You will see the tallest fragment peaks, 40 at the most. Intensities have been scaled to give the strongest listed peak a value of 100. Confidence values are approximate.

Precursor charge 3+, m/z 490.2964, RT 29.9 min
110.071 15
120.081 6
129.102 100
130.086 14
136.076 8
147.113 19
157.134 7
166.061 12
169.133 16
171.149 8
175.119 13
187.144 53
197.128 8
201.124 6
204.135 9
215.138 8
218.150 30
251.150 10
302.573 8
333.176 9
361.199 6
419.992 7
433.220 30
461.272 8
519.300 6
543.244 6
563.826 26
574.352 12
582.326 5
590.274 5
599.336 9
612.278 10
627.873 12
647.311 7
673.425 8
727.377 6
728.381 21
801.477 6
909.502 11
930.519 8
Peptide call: TLKPVEQVLKDAK
Match confidence: high
Modifications: none
Monoisotopic mass: 1467.8661 Da
Error: +0.9 ppm
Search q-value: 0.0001
Observed mass: 1467.867 Da
Order not shown by the fragments: T1-L2, P4-V5
Annotated peaks: y1 at 147.11, y2 at 218.15, y3 at 333.18, y4 at 461.27, y5 at 574.35, y6 at 673.43, y7 at 801.48, y8 at 930.52, y10^2+ at 563.83, y11^2+ at 627.87, b2 at 215.14, y1-H2O at 129.10, y1-NH3 at 130.09, y2-NH3 at 201.12, b2-H2O at 197.13, a2 at 187.14

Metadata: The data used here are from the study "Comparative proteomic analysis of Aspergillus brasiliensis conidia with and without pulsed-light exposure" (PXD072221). This one is from Aspergillus brasiliensis CBS 101740. The proteins underwent trypsin digestion. Note that the instrument was Q Exactive HF.